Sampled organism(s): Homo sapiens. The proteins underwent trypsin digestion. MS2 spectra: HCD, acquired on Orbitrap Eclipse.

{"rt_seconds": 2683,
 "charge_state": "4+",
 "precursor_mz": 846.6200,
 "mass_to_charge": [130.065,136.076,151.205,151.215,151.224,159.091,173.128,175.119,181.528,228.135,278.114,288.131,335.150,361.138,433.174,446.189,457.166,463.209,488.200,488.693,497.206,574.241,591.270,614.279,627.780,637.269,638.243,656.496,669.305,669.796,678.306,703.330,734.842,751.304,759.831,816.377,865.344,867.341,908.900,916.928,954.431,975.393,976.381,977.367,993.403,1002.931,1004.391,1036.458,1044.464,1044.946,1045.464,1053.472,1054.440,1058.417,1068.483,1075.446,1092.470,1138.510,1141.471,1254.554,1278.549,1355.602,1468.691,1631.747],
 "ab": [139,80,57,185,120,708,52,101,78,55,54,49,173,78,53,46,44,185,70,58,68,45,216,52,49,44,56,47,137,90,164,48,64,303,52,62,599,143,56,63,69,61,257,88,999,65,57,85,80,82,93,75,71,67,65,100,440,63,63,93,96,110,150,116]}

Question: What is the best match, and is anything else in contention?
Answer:
#1 LSSQC(+57.02)LHQNGETLYNSGDTWVQNC(+57.02)QQC(+57.02)R, probability 99%

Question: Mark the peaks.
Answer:
993.403 y7
159.091 imm W
865.344 y6
1092.470 y8
751.304 y5
976.381 y7-17
591.270 y4
463.209 y3
335.150 y2
678.306 b12^2
1468.691 b13
669.305 b12-18^2
1631.747 b14
1355.602 b12
175.119 y1
1075.446 y8-17
1278.549 y9
1254.554 b11
669.796 b12-17^2
1044.946 b19-17^2
136.076 imm Y
1044.464 b19-18^2
361.138 int SGDT
1053.472 b19^2
497.206 y7^2
1002.931 b18^2
1068.483 b9
734.842 b13^2
916.928 b16^2
816.377 b14^2
488.693 y7-17^2
228.135 int VQ
278.114 int YN
433.174 y6^2
173.128 a2
627.780 b11^2
446.189 y3-17
574.241 y4-17

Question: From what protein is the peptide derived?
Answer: Protein kinase C-binding protein NELL2 (NELL2, Q99435), residues 696 to 723.

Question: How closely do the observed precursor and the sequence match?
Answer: Calc. m/z 846.6201, error -0.1 ppm.